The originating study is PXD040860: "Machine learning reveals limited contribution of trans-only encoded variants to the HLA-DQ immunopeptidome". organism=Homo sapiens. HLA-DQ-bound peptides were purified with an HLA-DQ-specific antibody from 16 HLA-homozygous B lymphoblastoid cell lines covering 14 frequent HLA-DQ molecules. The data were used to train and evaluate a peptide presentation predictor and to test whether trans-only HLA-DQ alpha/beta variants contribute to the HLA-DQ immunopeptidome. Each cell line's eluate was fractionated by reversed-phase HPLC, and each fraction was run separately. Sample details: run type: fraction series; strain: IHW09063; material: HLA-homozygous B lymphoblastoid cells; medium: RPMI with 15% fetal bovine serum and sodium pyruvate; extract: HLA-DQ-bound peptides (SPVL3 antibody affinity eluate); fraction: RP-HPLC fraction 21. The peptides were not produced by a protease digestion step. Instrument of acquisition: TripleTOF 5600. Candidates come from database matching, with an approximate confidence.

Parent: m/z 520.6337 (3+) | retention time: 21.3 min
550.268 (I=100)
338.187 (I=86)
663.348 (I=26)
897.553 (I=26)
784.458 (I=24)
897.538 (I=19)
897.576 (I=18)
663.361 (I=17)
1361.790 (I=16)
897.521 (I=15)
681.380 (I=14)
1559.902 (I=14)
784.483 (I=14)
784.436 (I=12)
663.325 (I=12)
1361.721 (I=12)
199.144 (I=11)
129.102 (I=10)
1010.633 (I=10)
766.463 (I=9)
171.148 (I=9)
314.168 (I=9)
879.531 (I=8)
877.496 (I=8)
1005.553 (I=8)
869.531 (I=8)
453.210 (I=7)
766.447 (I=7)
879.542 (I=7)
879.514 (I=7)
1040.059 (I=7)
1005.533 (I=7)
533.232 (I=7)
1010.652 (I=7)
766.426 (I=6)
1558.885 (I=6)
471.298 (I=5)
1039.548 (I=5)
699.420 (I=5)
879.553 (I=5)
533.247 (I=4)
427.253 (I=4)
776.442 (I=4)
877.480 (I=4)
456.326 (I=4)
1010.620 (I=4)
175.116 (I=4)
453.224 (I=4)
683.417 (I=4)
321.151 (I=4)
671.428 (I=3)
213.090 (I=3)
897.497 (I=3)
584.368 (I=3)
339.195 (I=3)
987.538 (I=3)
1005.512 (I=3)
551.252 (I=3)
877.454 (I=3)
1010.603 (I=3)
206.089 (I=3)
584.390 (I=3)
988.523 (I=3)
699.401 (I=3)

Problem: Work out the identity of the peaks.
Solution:
m/z 175.12: y1
m/z 338.19: y2
m/z 453.21: y3
m/z 550.27: y4
m/z 663.35: y5
m/z 776.44: y6
m/z 877.48: y7
m/z 1005.53: y8
m/z 1361.72: y11
m/z 681.38: y11^2
m/z 199.14: b2
m/z 314.17: b3
m/z 427.25: b4
m/z 683.42: b6
m/z 784.46: b7
m/z 897.54: b8
m/z 1010.62: b9
m/z 321.15: y2-NH3
m/z 533.23: y4-NH3
m/z 987.54: y8-H2O
m/z 988.52: y8-NH3
m/z 766.45: b7-H2O
m/z 879.53: b8-H2O
m/z 171.15: a2
m/z 1559.90: prec
m/z 213.09: internal PD
m/z 471.30: internal LKQT
m/z 339.20: y2 iso1

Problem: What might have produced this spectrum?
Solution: VVDLKQTIIPDYR
Reliability: 99%

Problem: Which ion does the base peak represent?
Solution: m/z 550.268 = y4; the last 4 residues (PDYR), charge 1+.

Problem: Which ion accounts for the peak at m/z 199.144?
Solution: Peak at m/z 199.144, assigned b2: the first 2 residues (VV), charge 1+.